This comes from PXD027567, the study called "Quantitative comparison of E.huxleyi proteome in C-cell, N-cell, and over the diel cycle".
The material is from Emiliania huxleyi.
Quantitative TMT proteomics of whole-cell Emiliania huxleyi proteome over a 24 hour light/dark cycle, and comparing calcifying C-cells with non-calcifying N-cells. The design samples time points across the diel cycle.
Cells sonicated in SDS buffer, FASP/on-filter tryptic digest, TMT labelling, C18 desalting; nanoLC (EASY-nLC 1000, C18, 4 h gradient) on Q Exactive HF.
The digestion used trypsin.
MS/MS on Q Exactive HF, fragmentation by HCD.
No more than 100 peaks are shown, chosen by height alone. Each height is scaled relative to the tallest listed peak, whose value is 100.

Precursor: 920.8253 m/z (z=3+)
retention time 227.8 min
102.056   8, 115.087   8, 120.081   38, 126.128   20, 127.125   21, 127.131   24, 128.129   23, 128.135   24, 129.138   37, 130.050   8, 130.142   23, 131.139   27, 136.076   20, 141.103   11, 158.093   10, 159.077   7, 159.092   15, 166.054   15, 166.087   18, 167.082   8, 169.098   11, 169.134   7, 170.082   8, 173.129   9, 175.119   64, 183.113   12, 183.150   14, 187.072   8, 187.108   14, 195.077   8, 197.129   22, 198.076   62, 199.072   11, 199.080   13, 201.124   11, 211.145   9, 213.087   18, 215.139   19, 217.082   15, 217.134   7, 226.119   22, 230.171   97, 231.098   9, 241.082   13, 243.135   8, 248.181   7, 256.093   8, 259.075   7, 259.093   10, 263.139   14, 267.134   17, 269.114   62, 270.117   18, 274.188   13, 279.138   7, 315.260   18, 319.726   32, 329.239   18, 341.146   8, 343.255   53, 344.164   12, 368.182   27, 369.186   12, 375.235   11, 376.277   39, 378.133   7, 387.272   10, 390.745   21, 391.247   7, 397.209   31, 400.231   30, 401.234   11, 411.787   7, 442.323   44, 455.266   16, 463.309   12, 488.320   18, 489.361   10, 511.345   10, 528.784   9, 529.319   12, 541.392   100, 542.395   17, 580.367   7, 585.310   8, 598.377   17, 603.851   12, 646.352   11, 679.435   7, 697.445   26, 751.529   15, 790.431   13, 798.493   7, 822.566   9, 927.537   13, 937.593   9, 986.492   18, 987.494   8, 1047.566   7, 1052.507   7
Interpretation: (tmt)-VLVPIADASEEIELSC(cam)TTDTLVR
Reliability: 0.99
Molecular formula: C116[13C]4H203N28[15N]O42S; Monoisotopic mass: 2759.4466 Da; Precursor mass error: +2.7 ppm; Intensity explained: 37%; Cleavages seen: 11 of 22; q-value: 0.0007; Precursor neutral mass: 2759.454 Da; Residues whose order the peaks leave open: P4-I5, A8-L14, S15-D19
Fragment matches:
175.12 y1+
274.19 y2+
387.27 y3+
488.32 y4+
1052.51 y9+
329.24 b1+
442.32 b2+
541.39 b3+
751.53 b5+
822.57 b6+
937.59 b7+
158.09 y1-NH3+
397.21 internal PIAD
102.06 imm(E)
230.17 whole tag
126.13 tag reporter
127.13 tag reporter
127.13 tag reporter
128.13 tag reporter
128.14 tag reporter
129.14 tag reporter
130.14 tag reporter
131.14 tag reporter
542.40 b3+ iso1